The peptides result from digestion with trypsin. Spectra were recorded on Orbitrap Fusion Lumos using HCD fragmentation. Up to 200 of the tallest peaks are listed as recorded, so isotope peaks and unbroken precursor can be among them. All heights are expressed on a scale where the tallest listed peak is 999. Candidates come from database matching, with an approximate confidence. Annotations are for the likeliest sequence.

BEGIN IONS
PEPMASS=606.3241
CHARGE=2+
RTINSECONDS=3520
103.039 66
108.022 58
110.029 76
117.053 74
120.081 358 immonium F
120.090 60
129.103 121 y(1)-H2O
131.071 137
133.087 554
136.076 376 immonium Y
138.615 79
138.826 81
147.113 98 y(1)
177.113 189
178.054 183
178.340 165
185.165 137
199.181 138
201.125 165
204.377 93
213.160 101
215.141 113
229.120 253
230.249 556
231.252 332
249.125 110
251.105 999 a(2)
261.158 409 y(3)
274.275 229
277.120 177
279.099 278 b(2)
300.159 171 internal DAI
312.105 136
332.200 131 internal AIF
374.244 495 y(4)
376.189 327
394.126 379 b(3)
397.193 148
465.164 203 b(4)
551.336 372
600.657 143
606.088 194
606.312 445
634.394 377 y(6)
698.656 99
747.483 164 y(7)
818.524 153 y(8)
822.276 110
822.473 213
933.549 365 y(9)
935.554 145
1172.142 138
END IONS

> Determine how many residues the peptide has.
It contains 11 residues.

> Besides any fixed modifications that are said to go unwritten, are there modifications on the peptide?
No modification to report.

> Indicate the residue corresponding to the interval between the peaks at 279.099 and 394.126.
The residue matching the gap of 115.027 is aspartate (D), residue mass 115.027.

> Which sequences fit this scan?
DYDAIFILGGK
ID confidence: 0.99
Alternative assignments: n/a

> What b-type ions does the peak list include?
b2, b3 and b4.